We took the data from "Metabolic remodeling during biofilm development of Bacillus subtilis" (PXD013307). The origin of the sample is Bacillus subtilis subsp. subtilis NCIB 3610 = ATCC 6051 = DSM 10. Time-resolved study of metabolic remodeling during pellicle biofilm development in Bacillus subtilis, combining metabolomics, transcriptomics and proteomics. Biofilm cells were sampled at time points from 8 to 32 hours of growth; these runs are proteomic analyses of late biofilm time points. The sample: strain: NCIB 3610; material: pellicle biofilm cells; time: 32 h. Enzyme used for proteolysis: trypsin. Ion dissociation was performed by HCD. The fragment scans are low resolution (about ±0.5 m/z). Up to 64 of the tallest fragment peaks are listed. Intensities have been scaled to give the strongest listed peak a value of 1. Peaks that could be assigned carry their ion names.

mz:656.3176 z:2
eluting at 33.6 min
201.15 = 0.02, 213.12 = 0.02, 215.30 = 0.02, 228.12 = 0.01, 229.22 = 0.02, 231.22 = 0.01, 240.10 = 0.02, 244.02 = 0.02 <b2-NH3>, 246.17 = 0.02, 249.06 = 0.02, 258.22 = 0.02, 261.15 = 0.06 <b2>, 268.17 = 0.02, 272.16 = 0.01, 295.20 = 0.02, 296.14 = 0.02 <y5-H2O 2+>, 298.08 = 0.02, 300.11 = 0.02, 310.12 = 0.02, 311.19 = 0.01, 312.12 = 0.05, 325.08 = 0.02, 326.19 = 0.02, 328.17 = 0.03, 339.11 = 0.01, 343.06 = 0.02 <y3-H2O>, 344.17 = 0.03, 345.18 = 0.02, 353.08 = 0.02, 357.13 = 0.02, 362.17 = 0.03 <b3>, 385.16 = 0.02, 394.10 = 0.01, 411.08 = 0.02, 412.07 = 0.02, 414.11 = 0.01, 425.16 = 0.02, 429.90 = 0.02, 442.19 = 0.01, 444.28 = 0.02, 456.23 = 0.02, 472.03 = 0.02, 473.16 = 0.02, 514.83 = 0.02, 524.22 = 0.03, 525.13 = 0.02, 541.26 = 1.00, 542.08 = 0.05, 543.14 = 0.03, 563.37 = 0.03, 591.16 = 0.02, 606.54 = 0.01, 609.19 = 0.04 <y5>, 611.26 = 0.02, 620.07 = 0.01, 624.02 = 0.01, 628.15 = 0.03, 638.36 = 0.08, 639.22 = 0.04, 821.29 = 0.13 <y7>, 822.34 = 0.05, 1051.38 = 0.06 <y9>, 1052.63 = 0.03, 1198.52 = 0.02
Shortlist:
1. LM[Oxidation]TEPDFTSVR	very likely
Formula: C56H90N14O20S | Calculated monoisotopic mass: 1310.6177 Da | Mass error: +2.3 ppm | Backbone bonds with an ion: 4 of 10 | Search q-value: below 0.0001 | Protein's organism: Bacillus subtilis | Residues whose order the peaks leave open: L1-M2, P5-D6, F7-R11